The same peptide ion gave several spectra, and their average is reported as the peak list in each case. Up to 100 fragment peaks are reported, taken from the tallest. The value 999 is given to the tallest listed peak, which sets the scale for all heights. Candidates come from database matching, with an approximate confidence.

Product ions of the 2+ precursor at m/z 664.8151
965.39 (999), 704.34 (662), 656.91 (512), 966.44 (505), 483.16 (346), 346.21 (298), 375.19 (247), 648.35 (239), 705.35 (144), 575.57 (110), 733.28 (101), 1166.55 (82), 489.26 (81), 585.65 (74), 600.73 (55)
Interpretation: YSLFNNNTNNK
Chance of being right: 90%
Alternatives: n/a
Mods: none
Chemical formula: C57H85N17O20
Bond coverage: 3 of 10
Matched peaks:
346.21 → b3-H2O
375.19 → y3
483.16 → y8(2+) or a4
704.34 → y6
705.35 → y6 13C
965.39 → y8
966.44 → y8 13C

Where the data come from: Material from Plasmodium falciparum was analysed. Note that fragmentation was by CID. Fragment m/z values are accurate only to about 0.5.